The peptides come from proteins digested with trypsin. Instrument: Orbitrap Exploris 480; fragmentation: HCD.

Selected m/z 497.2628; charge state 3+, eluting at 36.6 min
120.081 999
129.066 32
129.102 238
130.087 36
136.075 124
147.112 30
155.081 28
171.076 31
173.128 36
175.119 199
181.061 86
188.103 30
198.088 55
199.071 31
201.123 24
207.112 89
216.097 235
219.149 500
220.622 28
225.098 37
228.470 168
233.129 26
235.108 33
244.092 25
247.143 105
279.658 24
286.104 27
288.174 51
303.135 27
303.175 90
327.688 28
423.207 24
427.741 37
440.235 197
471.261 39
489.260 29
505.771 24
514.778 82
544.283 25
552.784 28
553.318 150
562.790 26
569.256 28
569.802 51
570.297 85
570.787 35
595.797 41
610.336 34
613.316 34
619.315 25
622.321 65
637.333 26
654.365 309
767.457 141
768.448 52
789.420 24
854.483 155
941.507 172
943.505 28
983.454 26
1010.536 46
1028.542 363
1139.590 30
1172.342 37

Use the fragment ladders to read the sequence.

The precursor m/z of 497.2628 at charge 3+ translates to a neutral mass of 1488.767 Da.

Beginning at water plus a proton (19.018), read the y ions from the C-terminus:
y1 175.119: +156.101 = R
y2 303.175: +128.056 = Q
y3 440.235: +137.060 = H
y4 553.318: +113.083 = L/I
y5 654.365: +101.047 = T
y6 767.457: +113.092 = L/I
y7 854.483: +87.026 = S
y8 941.507: +87.024 = S
y9 1028.542: +87.035 = S
From the final y ion to the whole peptide (MH+): 461.23 = a stretch of undetermined residues

Result: (461.23 Da)SSSLTLHQR, incomplete where a mass is shown. Mass does not tell L from I, so L stands for either.

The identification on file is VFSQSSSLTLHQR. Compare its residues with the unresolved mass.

The gap of 461.23 is VFSQ, calculated 461.227.
The whole peptide comes to 1488.768 Da, against 1488.767 measured.

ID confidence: 99%
Fragment assignments:
175.119: y1
303.175: y2
440.235: y3
220.622: y3 2+
553.318: y4
654.365: y5
327.688: y5 2+
767.457: y6
854.483: y7
427.741: y7 2+
941.507: y8
471.261: y8 2+
1028.542: y9
514.778: y9 2+
622.321: y11 2+
247.143: b2
423.207: y3-NH3
637.333: y5-NH3
1010.536: y9-H2O
505.771: y9-H2O 2+
1139.590: y10-NH3
569.802: y10-H2O 2+
570.297: y10-NH3 2+
613.316: y11-H2O 2+
219.149: a2
173.128: int. SL-CO
188.103: int. SQ-CO
198.088: int. SQ-H2O
201.123: int. SL
207.112: int. FS-CO
216.097: int. SQ
235.108: int. FS
120.081: imm(F)